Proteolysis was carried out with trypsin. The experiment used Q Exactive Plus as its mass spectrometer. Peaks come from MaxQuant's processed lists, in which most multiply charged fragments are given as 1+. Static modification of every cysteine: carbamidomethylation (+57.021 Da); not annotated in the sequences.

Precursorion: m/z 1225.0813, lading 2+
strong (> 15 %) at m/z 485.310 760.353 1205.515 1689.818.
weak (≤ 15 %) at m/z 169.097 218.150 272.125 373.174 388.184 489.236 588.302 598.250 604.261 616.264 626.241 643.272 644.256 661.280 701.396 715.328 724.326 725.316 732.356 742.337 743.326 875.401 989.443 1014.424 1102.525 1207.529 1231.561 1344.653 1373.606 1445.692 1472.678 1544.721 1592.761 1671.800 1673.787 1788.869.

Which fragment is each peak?
218.150	y2
485.310	y5
875.401	y8
989.443	y9
1102.525	y10
1231.561	y11
1344.653	y12
1445.692	y13
1592.761	y14
1788.869	y16
272.125	b3
373.174	b4
661.280	b7
760.353	b8
1689.818	b16
643.272	b7-H2O
644.256	b7-NH3
742.337	b8-H2O
743.326	b8-NH3
1671.800	b16-H2O
732.356	a8
169.097	internal PA
388.184	internal SSNV
588.302	internal PFTIE

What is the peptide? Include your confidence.
VGDTSSNVPFTIELNDCDPAVAK 99%

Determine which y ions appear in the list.
y2, y5, y8, y9, y10, y11, y12, y13, y14 and y16.

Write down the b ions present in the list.
b3, b4, b7, b8 and b16.

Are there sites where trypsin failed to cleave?
Count: 0.

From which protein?
Type 1 fimbrial protein subunit FimA (fimA, A0A7H8UJS3), residues 72 to 94.